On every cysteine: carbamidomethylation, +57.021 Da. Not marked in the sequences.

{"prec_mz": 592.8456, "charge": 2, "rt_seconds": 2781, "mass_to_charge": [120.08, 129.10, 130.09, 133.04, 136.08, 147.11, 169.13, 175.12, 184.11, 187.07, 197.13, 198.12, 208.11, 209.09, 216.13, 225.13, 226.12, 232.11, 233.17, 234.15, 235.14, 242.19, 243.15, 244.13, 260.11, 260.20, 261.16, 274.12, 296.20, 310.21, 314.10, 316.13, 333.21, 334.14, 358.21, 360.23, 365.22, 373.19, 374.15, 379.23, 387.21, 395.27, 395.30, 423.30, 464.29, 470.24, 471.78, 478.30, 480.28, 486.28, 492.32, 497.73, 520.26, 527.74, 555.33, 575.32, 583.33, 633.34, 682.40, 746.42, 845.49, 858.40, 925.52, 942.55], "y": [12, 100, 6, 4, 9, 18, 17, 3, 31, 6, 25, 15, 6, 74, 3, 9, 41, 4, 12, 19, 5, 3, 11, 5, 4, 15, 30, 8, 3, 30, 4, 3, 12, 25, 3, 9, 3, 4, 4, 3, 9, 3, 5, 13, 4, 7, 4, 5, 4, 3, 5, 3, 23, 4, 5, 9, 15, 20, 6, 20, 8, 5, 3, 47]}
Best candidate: NKPVILCVNK, probability 0.99
Modifications: only the fixed ones
Formula: C52H93N15O14S
Theoretical neutral mass: 1183.6747 Da
Error: +1.6 ppm
Share of listed intensity explained: 53%
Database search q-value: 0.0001
Protein: GTPase Der (der, Q8RGV7)
Protein's organism: Fusobacterium nucleatum
Stretches of unproven order: N1-K2
Assigned peaks: 147.11 -> y1; 261.16 -> y2; 360.23 -> y3; 520.26 -> y4; 633.34 -> y5; 746.42 -> y6; 845.49 -> y7; 942.55 -> y8; 471.78 -> y8++; 243.15 -> b2; 129.10 -> y1-H2O; 130.09 -> y1-NH3; 244.13 -> y2-NH3; 925.52 -> y8-NH3; 225.13 -> b2-H2O; 226.12 -> b2-NH3; 310.21 -> int PVI; 373.19 -> int LCV; 374.15 -> int CVN; 387.21 -> int ILC; 423.30 -> int PVIL; 486.28 -> int VILC; 583.33 -> int PVILC; 682.40 -> int PVILCV; 133.04 -> imm(C(cam))

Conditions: Species: Fusobacterium nucleatum subsp. nucleatum ATCC 23726. Experimental condition: strain: ATCC 23726; material: cells; genome: NZ_CP028109.1. Enzymatic digestion was performed using trypsin. The fragmentation method was HCD, and the measurements were made on Orbitrap Fusion.